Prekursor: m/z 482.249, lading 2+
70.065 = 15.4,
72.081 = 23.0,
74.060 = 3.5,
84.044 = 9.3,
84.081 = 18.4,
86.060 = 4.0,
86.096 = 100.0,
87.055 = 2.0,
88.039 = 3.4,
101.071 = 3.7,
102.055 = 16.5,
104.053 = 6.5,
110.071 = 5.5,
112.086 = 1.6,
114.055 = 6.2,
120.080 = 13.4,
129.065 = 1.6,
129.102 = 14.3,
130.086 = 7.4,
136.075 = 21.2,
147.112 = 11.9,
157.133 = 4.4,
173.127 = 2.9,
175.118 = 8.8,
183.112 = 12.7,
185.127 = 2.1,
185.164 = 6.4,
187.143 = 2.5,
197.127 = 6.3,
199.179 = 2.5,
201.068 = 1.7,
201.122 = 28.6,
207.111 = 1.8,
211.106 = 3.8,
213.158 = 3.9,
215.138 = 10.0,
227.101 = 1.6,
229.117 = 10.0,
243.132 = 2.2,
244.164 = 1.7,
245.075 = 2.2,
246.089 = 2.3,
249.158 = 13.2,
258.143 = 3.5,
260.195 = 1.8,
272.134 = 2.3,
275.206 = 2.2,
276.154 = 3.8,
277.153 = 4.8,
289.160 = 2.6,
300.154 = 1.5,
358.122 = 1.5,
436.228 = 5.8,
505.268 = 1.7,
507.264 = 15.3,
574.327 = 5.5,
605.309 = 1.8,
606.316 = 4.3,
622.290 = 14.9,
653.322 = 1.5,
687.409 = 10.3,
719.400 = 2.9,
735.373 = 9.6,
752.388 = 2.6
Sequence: EVLDAFNR
Assignment confidence: confident
Other possibilities: nothing close
Modifications: none
Chemical formula: C42H66N12O14
Calculated mass: 962.4821 Da
Cleavages seen: 6 of 7
Protein: Pyridoxal-dependent decarboxylase domain-containing protein 1 (PDXDC1, A0A671V460)
Location: 412-419
Species: Sparus aurata
Order not shown by the fragments: E1-V2
Marked peaks: 72.081 [imm. V] | 84.044 [imm. E-H2O] | 86.096 [imm. L/I] | 87.055 [imm. N] | 88.039 [imm. D] | 102.055 [a1] | 112.086 [imm. R-NH3] | 120.080 [imm. F] | 175.118 [y1] | 185.164 [internal VL-CO] | 201.122 [a2] | 211.106 [b2-H2O] | 213.158 [internal VL] | 229.117 [b2] | 272.134 [y2-NH3] | 289.160 [y2] | 300.154 [internal LDA] | 436.228 [y3] | 507.264 [y4] | 622.290 [y5] | 735.373 [y6]

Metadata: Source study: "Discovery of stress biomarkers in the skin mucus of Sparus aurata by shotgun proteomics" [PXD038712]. Material from Sparus aurata was analysed. Sample conditions: material: skin mucus; treatment: repeated net-handling. Enzymatic digestion was performed using trypsin. The instrument used was Q Exactive.